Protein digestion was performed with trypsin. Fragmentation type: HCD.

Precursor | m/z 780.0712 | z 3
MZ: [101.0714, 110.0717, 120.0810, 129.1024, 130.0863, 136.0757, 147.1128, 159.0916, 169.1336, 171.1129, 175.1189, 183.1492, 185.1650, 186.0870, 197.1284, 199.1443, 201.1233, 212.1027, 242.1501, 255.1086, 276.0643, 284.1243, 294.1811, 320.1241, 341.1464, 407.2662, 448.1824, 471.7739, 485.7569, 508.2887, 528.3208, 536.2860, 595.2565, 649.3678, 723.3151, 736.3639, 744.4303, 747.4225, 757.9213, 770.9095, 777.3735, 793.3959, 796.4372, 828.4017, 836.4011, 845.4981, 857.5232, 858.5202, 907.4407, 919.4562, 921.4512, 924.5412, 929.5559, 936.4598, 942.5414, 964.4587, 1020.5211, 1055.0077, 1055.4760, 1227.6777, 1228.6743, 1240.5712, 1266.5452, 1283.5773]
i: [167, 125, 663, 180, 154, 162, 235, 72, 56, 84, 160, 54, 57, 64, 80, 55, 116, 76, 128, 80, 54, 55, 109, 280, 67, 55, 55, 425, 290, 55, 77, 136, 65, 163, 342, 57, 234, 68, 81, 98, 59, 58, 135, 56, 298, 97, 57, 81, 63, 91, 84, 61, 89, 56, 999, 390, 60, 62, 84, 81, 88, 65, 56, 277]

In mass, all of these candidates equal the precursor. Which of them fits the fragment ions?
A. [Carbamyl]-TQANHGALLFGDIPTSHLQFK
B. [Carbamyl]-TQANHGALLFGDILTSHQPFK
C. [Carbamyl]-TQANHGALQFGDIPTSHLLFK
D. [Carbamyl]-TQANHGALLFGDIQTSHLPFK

Select C ([Carbamyl]-TQANHGALQFGDIPTSHLLFK). Matched ions (b and y): 5 for A, 5 for B, 12 for C and 5 for D.

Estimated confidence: 99%
Ions assigned: 942.54 y8; 120.08 imm. F; 471.77 y8 2+; 964.46 b9; 723.32 b7; 836.40 b8; 320.12 internal FGD; 1283.58 b12; 147.11 y1; 129.10 y1-H2O; 101.07 imm. Q; 649.37 internal PTSHLL; 130.09 y1-NH3; 536.29 internal PTSHL; 242.15 internal LQ; 110.07 imm. H; 294.18 y2; 1228.67 y11 iso1; 1227.68 y11; 255.11 b2-H2O; 528.32 y9 2+; 595.26 b5; 186.09 internal AN; 1266.55 b12-NH3; 936.46 a9; 407.27 y3; 448.18 internal QFGD